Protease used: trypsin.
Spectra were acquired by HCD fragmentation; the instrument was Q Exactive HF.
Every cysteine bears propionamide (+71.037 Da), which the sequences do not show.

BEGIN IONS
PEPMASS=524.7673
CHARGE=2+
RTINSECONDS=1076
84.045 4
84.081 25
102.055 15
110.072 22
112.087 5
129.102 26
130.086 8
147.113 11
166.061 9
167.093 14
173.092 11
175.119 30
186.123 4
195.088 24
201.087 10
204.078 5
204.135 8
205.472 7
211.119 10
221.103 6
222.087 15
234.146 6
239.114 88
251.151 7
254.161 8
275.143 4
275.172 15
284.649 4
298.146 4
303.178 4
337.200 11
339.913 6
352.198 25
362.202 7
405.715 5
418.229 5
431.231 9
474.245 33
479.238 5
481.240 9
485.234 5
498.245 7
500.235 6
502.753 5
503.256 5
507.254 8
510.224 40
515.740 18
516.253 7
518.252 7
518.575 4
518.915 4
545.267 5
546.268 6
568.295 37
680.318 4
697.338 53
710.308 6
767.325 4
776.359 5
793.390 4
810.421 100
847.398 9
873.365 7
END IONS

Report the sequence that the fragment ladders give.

The uncharged mass of the precursor at m/z 524.7673 (2+) is 1047.520 Da.

Reading the y ions from the C-terminus, with water plus a proton (19.018) as the start:
y1 175.119: +156.101 = R
y2 303.178: +128.059 = Q
y3 431.231: +128.053 = Q
y4 568.295: +137.064 = H
y5 697.338: +129.043 = E
y6 810.421: +113.083 = L/I
Beyond the last y ion, up to the whole peptide (MH+): 238.11 = a gap consistent with H + T

b series, read from the N-terminus, starting from a proton (1.007):
b2 239.114: +238.107 = a gap consistent with H + T
b3 352.198: +113.084 = L/I
b4 481.240: +129.042 = E

Combined: [gap 238.107]LEHQQR. These steps give only the mass of each gap. Any L could be I.

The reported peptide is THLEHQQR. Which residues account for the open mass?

238.107: TH, 238.107 by calculation
Its calculated mass is 1047.521 Da, and the precursor gives 1047.520.

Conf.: 0.99
Peak identities: {"imm E-H2O": 84.05, "imm E": 102.06, "imm H": 110.07, "imm R-NH3": 112.09, "y1": 175.12, "a2": 211.12, "b2-H2O": 221.10, "b2": 239.11, "int(HL)": 251.15, "y4++": 284.65, "y2": 303.18, "b3": 352.20, "y6++": 405.72, "y3": 431.23, "y7++": 474.25, "b4": 481.24, "parent-NH3++": 516.25, "y4": 568.30, "y5-NH3": 680.32, "y5": 697.34, "y6-NH3": 793.39, "y6": 810.42}